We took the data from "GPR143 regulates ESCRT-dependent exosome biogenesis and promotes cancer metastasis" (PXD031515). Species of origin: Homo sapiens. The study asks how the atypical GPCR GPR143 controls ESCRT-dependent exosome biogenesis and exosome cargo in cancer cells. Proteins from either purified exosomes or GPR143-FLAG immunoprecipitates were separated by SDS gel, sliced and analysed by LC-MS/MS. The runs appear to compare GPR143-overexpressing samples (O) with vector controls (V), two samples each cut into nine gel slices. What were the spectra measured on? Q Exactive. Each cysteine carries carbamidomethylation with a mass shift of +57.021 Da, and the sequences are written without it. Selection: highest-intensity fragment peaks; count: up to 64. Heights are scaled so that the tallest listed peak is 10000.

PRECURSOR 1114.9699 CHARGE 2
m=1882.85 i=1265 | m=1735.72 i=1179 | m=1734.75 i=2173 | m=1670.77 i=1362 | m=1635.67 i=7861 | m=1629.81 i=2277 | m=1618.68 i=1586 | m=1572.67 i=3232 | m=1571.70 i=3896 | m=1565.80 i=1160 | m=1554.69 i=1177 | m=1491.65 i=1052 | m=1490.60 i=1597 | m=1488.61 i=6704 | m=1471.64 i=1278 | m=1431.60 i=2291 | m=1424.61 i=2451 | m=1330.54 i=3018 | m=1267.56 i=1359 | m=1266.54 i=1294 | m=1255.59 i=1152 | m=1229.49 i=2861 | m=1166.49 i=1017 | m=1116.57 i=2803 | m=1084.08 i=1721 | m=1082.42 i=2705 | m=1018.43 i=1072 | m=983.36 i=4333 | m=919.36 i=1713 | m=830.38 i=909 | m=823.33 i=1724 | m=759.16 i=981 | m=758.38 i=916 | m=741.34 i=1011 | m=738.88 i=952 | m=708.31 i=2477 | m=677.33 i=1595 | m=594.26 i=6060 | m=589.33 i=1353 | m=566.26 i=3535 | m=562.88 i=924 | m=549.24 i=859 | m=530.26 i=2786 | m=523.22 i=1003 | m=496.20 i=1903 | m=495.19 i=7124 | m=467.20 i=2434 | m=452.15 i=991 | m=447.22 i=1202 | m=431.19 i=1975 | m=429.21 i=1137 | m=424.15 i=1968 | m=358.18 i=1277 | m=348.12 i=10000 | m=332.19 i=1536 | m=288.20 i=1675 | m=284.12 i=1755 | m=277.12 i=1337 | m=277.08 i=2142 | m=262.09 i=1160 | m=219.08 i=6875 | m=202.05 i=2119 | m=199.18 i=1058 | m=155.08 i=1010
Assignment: AM[Oxidation]EFVFGTTFVCDNM[Oxidation]DNAK
ID confidence: very strong
Other possibilities: none
Modifications: oxidation on M2 and oxidation on M15
Molecular formula: C95H141N23O33S3
Calculated mass: 2227.9224 Da
Precursor mass error: +1.3 ppm
Intensity explained: 76%
Bonds covered: 15 of 18
Protein: Structural maintenance of chromosomes protein 2 (SMC2, O95347)
Organism: Homo sapiens
Labelled peaks:
  332.19 y3
  447.22 y4
  708.31 y6
  823.33 y7
  983.36 y8
  1082.42 y9
  1229.49 y10
  1330.54 y11
  1431.60 y12
  1488.61 y13
  1734.75 y15
  219.08 b2
  348.12 b3
  495.19 b4
  594.26 b5
  741.34 b6
  1635.67 b14
  429.21 y4-H2O
  530.26 y5-CH4SO
  919.36 y8-CH4SO
  1018.43 y9-CH4SO
  1266.54 y11-CH4SO
  1424.61 y13-CH4SO
  1670.77 y15-CH4SO
  155.08 b2-CH4SO
  284.12 b3-CH4SO
  431.19 b4-CH4SO
  677.33 b6-CH4SO
  1571.70 b14-CH4SO
  1618.68 b14-NH3
  467.20 a4
  566.26 a5
  262.09 internal NM[Oxidation]
  277.08 internal M[Oxidation]E
  277.12 internal EF
  424.15 internal M[Oxidation]EF
  523.22 internal M[Oxidation]EFV
  496.20 b4 M+1
  1267.56 y11-CH4SO M+1